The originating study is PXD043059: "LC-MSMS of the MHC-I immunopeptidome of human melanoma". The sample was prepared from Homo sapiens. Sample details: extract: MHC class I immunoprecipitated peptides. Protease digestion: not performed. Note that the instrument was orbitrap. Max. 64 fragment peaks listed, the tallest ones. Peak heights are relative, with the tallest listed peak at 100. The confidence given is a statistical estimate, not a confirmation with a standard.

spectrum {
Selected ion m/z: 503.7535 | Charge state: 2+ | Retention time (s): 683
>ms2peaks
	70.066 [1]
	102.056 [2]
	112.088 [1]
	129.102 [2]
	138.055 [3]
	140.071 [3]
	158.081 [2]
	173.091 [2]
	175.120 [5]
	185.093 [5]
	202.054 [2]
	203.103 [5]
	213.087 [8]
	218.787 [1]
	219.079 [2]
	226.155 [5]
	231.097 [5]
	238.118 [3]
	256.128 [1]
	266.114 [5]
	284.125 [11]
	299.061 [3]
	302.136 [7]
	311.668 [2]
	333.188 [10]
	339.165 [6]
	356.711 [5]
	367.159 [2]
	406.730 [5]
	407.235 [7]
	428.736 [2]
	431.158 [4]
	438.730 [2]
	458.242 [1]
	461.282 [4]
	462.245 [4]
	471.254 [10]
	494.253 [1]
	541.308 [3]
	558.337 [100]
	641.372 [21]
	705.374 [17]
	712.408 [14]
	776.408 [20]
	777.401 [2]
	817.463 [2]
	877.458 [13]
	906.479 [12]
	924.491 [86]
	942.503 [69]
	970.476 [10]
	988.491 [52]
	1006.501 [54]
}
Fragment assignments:
70.066	P immonium
102.056	a1+
112.088	R-NH3 immonium
175.120	y1+
203.103	a2+
213.087	b2-H2O+
231.097	b2+
284.125	b3-H2O+
302.136	b3+
333.188	y3+
431.158	b4-H2O+
461.282	y4+
541.308	y5-NH3+
558.337	y5+
641.372	y6-CH4SO+
705.374	y6+
712.408	y7-CH4SO+
776.408	y7+
877.458	y8+
1006.501	precursor+
Shortlist:
* ETAM(ox)PKGTR [99%]
Elemental formula: C40H71N13O15S | Explained intensity: 49% | Species: Homo sapiens | Precursor neutral mass: 1005.492 Da